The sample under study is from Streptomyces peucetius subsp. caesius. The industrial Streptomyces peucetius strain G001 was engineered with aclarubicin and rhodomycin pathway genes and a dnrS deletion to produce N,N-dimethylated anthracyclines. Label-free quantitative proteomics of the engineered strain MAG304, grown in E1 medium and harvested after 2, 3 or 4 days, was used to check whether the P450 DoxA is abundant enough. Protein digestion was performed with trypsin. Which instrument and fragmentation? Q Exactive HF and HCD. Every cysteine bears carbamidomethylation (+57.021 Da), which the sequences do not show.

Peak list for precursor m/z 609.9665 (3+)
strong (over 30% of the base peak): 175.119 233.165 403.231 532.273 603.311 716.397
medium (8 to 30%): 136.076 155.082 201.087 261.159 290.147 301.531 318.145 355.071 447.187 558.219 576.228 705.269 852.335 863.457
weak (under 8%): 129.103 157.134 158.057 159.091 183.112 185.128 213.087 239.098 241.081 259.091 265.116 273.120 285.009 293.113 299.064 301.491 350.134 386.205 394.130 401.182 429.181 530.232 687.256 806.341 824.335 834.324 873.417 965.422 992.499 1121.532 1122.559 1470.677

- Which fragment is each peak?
  y1: 175.119
y2: 290.147
y3: 403.231
y4: 532.273
y5: 603.311
y6: 716.397
y7: 863.457
y8: 992.499
y9: 1121.532
y12: 1470.677
b2: 261.159
b8: 965.422
y2-NH3: 273.120
y3-NH3: 386.205
a2: 233.165
int PG: 155.082
int LA-CO: 157.134
int LA: 185.128
int AE: 201.087
int EE-H2O: 241.081
int EE: 259.091
int YE-CO: 265.116
int YE: 293.113
int PGY: 318.145
int GYE: 350.134
int PGYE: 447.187
int PGYEE: 576.228
int PGYEEE: 705.269
imm(Y): 136.076

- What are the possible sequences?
    FLPGYEEEFLAELDR: 0.99

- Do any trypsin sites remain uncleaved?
  Zero missed sites.

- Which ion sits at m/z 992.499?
  Assignment for m/z 992.499: y8, i.e. the last 8 residues (EFLAELDR), charge 1+.